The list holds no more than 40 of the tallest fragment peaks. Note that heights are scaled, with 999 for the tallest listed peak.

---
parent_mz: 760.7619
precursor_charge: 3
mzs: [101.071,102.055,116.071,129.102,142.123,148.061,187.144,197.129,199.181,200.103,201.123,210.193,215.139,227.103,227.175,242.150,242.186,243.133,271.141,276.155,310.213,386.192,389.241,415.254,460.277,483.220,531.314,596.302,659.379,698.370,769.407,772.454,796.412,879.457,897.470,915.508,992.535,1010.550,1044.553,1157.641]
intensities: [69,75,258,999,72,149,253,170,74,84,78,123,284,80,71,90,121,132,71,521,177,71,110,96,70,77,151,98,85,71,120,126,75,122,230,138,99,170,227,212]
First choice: ITLSPEGAQLLLEE[+14.0157]IQAALKE (85%) / ITLSPEGAQLLLE[+14.0157]EIQAALKE (5%)
Too few site-determining ions to place the modification firmly.
Modifications: methylation on E14
Formula: C102H174N24O34
Precursor mass error: +0.6 ppm
Bond coverage: 16 of 20
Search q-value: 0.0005
Protein match: Putative transition state regulator Abh (abh, P39758)
Location: 72-92
Precursor neutral mass: 2279.264 Da
Matched peaks (best match):
101.071,immonium Q
102.055,immonium E
148.061,y1+
187.144,a2+
197.129,b2-H2O+
199.181,internal LL-CO
200.103,internal AQ
201.123,internal LS
215.139,b2+
227.103,internal PE
227.175,internal LL
242.150,internal QL
242.186,internal LK
243.133,internal LE
271.141,internal QAA
276.155,y2+
310.213,b3-H2O+
386.192,internal LEE[+14.0157]
389.241,y3+
415.254,b4+
460.277,y4+
483.220,internal PEGAQ
531.314,y5+
596.302,internal PEGAQL
659.379,y6+
698.370,b7+
769.407,b8+
772.454,y7+
879.457,b9-H2O+
897.470,b9+
915.508,y8+
992.535,b10-H2O+
1010.550,b10+
1044.553,y9+
1157.641,y10+

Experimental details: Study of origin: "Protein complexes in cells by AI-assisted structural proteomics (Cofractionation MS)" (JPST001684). Sample from Bacillus subtilis subsp. subtilis str. 168. The sample: strain: 168. Protein digestion was performed with trypsin. The instrument used was Q Exactive.